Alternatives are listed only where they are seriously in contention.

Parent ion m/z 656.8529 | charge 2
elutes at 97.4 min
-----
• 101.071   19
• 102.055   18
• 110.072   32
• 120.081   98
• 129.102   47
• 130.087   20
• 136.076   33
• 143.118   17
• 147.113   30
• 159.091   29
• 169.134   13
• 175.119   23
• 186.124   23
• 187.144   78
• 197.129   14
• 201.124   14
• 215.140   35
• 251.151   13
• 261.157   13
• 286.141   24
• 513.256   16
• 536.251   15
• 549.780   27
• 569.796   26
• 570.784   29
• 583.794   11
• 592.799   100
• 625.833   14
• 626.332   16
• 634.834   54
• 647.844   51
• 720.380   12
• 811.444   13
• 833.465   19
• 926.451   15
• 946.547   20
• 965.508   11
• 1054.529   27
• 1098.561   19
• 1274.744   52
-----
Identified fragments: 129.10 = y1-H2O, 130.09 = y1-NH3, 147.11 = y1, 187.14 = a2, 197.13 = b2-H2O, 215.14 = b2, 549.78 = y10++, 647.84 = precursor-H2O++, 1098.56 = y10
Interpretation: TLATDILMGVLK and a potassium ion in place of a proton (+37.956 Da), position not fixed by the fragments
Est. probability: 0.30
Alternatives: none found
Measured neutral mass: 1311.691 Da

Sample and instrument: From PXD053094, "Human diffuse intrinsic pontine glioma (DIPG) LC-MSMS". This one is from Homo sapiens. Sample conditions: material: anti-Flag immunoprecipitate from whole-cell lysate; extract: Flag affinity pull-down, SDS-PAGE gel bands. The enzyme used for digestion was trypsin. Mass spectrometer Q Exactive HF, fragmentation HCD.